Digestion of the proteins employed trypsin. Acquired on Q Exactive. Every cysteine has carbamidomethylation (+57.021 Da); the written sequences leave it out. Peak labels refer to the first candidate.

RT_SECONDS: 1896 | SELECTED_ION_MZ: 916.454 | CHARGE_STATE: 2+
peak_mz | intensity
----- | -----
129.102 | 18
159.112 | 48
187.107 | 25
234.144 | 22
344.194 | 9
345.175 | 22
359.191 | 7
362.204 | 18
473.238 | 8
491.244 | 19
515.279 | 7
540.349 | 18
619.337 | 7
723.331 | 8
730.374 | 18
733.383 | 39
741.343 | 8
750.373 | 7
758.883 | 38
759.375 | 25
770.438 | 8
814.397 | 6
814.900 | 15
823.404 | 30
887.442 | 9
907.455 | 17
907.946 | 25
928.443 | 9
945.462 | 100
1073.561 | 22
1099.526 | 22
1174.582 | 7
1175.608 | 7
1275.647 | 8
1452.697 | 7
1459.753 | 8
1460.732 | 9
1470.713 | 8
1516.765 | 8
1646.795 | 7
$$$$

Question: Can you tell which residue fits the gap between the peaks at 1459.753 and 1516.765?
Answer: Here the gap is 57.012, a match for glycine (G) with its residue mass of 57.021.

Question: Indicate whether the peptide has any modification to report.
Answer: The answer is no.

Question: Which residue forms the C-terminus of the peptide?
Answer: K (lysine).

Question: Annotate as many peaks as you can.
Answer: {"y2 +SK": 234.144, "y3 +Q": 362.204, "y4 +E": 491.244, "y5 +K": 619.337, "y6 +N": 733.383, "y8 +PD": 945.462, "y8++": 473.238, "y9 +K": 1073.561, "y11 +TT": 1275.647, "y13 +PS": 1459.753, "y13++": 730.374, "y14 +G": 1516.765, "y14++": 758.883, "y15++ +E": 823.404, "b2 +SV": 187.107, "b9": 887.442, "b11 +PD": 1099.526, "b14 +NKE": 1470.713, "y1-H2O": 129.102, "y3-H2O": 344.194, "y3-NH3": 345.175, "y8-NH3": 928.443, "y14-NH3++": 750.373, "y15-H2O++": 814.397, "y15-NH3++": 814.900, "b8-H2O": 741.343, "b14-H2O": 1452.697, "a2": 159.112, "precursor-H2O++": 907.455, "precursor-NH3++": 907.946, "int PSTTK": 515.279}

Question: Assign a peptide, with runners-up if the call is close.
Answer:
- SVEGPSTTKPDNKEQSK, 0.99

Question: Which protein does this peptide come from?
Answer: Microtubule associated protein 6 (MAP6, A0A5F8AFI8, Macaca mulatta), residues 413 to 429; the same sequence is also encoded elsewhere (other genes: 1).

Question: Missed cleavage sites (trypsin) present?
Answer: 1 left uncut: after K13.

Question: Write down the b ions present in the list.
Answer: b2, b9, b11 and b14.

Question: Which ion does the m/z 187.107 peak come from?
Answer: The peak at m/z 187.107 is the ion b2, which here means the first 2 residues (SV), charge 1+.